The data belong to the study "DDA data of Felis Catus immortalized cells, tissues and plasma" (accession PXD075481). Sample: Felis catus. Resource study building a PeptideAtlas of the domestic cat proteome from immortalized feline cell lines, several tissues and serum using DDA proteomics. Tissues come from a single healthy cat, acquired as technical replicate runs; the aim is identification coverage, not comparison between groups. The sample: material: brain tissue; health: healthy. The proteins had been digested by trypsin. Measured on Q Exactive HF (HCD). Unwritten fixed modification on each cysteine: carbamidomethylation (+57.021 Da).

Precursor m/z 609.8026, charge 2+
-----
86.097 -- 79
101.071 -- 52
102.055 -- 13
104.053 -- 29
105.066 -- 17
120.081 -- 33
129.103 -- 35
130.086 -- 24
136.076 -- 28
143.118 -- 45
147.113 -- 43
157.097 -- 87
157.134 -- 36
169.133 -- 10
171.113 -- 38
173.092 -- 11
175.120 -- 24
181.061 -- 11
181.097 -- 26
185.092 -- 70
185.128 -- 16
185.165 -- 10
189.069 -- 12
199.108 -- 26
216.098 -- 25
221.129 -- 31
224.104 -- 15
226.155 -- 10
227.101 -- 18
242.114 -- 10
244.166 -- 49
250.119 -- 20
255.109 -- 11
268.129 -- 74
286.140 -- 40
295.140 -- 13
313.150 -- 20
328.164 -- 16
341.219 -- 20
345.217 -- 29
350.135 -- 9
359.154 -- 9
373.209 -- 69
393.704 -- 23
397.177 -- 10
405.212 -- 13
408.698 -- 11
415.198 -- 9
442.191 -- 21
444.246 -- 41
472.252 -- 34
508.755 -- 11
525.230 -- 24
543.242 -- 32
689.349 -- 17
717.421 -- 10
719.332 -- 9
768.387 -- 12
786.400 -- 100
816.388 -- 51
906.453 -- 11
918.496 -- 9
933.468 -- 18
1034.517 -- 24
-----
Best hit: SPTFPSQETPK
Confidence in the match: 0.99
Calculated mass: 1217.5928 Da
Error: -1.8 ppm
Intensity explained: 49%
Backbone bonds with an ion: 7 of 10
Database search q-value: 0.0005
Protein match: MAP7 domain containing 2 (XPC, A0ABI7VX65)
Taxon: Felis catus
Stretches of unproven order: S1-P2, S6-E8
Labelled peaks: 101.071 [imm Q]; 102.055 [imm E]; 120.081 [imm F]; 129.103 [y1-H2O]; 130.086 [y1-NH3]; 147.113 [y1]; 157.097 [a2]; 185.092 [b2]; 226.155 [y2-H2O]; 244.166 [y2]; 268.129 [b3-H2O]; 286.140 [b3]; 295.140 [int(PSQ-H2O)]; 313.150 [int(PSQ)]; 345.217 [y3]; 359.154 [int(QET)]; 393.704 [y7++]; 415.198 [b4-H2O]; 442.191 [int(PSQE)]; 508.755 [y9-H2O++]; 543.242 [int(PSQET)]; 689.349 [y6]; 768.387 [y7-H2O]; 786.400 [y7]; 933.468 [y8]; 1034.517 [y9]